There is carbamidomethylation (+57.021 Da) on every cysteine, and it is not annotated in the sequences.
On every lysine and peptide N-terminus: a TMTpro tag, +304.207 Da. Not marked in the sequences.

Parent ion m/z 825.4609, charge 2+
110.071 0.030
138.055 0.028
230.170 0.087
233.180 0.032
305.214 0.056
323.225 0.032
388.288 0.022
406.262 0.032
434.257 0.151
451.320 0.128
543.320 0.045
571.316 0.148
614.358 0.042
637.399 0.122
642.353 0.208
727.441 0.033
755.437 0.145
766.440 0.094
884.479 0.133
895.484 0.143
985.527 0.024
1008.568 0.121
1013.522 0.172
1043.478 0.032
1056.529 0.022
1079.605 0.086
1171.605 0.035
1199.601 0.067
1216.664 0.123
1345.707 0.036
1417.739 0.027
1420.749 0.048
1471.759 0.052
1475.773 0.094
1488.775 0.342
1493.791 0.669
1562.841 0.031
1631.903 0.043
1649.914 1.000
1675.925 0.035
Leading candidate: EHAIEEWK (99%)
Elemental formula: C63[13C]14H118N14[15N]4O21
Bond coverage: 7 of 7
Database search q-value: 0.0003
Protein match: Mitogen-activated protein kinase 9 (Mapk9, P49186)
Location: 346-353
Taxon: Rattus norvegicus
Neutral mass: 1648.907 Da
Order not fixed by the main ion series: none
Peak annotations:
110.071 → Imm-H
305.214 → whole tag
406.262 → a1
434.257 → b1
451.320 → y1
543.320 → a2
571.316 → b2
614.358 → a3
637.399 → y2
642.353 → b3
727.441 → a4
755.437 → b4
766.440 → y3
884.479 → b5
895.484 → y4
985.527 → a6
1008.568 → y5
1013.522 → b6
1079.605 → y6
1171.605 → a7
1199.601 → b7
1216.664 → y7
1649.914 → precursor

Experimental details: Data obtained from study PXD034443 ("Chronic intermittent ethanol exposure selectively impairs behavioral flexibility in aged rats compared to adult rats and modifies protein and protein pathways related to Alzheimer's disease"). Organism: Rattus norvegicus. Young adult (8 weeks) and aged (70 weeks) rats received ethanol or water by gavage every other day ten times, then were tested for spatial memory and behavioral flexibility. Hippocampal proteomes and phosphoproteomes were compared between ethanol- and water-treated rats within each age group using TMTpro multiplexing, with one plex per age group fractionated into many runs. Recorded for this sample: material: hippocampus; time: young adult (8 weeks old at start); tmt mix: ethanol gavage and water gavage rats; fraction: 18. Enzymatic digestion was performed using trypsin. Acquisition was done on Q Exactive HF.